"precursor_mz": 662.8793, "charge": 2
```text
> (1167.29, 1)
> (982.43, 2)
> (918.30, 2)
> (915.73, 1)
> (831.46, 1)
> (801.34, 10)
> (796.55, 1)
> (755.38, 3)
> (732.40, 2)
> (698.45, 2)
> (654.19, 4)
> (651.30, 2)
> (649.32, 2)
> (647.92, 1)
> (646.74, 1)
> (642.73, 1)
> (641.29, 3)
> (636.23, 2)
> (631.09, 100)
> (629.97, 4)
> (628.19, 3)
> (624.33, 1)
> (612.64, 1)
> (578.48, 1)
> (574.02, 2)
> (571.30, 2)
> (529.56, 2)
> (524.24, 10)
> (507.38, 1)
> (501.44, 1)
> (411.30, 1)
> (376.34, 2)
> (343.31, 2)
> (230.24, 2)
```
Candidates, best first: {"(tmt)-LWM(ox)AAMK(tmt)": "high"}
PTMs: a TMT 6/10/11-plex tag on the N-terminus, oxidation on M3 and a TMT 6/10/11-plex tag on K7 | Elemental formula: C55[13C]8H103N11[15N]2O13S2 | Share of listed intensity explained: 13% | Protein match: Glutathione S-transferase omega-1 (GSTO1, P78417) | Position in protein: 201-207 | Species: Homo sapiens | Residues the ladder does not order: M3-A5
Annotated peaks:
801.34 → b5-17
654.19 → precursor-18^2
343.31 → b1
982.43 → y6
529.56 → b2
376.34 → y1
507.38 → y2

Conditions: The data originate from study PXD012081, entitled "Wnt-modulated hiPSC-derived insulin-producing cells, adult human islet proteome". Source organism: Homo sapiens. Experimental condition: run type: fraction series; material: hiPSC-derived pancreatic endocrine cells and adult pancreatic islets (mixed in TMT pool); extract: basic pH reversed-phase peptide fraction. Protein digestion was performed with trypsin. Instrument = Orbitrap Fusion; fragmentation = CID. Fragments were measured at unit resolution, so match them within 0.5 m/z.